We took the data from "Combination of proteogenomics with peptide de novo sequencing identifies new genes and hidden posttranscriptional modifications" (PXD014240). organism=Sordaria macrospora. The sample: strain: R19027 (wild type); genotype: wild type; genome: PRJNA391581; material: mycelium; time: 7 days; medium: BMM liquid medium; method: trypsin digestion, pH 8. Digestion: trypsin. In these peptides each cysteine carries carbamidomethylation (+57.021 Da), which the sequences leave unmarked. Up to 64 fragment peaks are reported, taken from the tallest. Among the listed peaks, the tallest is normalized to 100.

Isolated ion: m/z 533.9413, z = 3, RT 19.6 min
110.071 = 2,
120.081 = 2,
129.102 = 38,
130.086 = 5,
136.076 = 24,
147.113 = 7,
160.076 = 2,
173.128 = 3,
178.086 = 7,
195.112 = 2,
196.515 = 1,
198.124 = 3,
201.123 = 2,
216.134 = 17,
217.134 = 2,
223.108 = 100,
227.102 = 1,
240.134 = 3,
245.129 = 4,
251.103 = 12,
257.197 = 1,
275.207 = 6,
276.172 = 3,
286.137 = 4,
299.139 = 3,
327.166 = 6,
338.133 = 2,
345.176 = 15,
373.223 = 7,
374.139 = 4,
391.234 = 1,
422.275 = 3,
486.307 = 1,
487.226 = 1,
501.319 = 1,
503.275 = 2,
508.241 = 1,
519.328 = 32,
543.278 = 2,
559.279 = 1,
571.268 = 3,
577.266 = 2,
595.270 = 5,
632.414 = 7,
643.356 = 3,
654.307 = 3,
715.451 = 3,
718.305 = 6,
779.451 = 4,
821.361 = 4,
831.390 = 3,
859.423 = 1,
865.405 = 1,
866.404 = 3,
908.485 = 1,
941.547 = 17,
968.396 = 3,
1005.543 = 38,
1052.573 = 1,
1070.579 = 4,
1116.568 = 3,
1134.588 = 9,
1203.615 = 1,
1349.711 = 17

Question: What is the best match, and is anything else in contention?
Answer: SYSKEPEM[+15.9949]LPFKK (99%)

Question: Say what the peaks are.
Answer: 147.11 is y1 | 275.21 is y2 | 422.28 is y3 | 519.33 is y4 | 632.41 is y5 | 779.45 is y6 | 908.49 is y7 | 1005.54 is y8 | 503.28 is y8++ | 1134.59 is y9 | 1349.71 is y11 | 251.10 is b2 | 338.13 is b3 | 595.27 is b5 | 821.36 is b7 | 968.40 is b8 | 129.10 is y1-H2O | 130.09 is y1-NH3 | 257.20 is y2-H2O | 501.32 is y4-H2O | 715.45 is y6-CH4SO | 941.55 is y8-CH4SO | 1070.58 is y9-CH4SO | 1116.57 is y9-H2O | 559.28 is y9-NH3++ | 577.27 is b5-H2O | 654.31 is b11-H2O++ | 223.11 is a2 | 198.12 is internal SK-H2O | 216.13 is internal SK | 217.13 is internal PF-CO | 227.10 is internal EP | 245.13 is internal PF | 276.17 is internal FK | 327.17 is internal SKE-H2O | 345.18 is internal SKE | 373.22 is internal PFK | 374.14 is internal PEM[+15.9949] | 486.31 is internal LPFK | 508.24 is internal YSKE | 120.08 is immonium F | 136.08 is immonium Y

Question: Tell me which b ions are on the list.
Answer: b2, b3, b5, b7 and b8.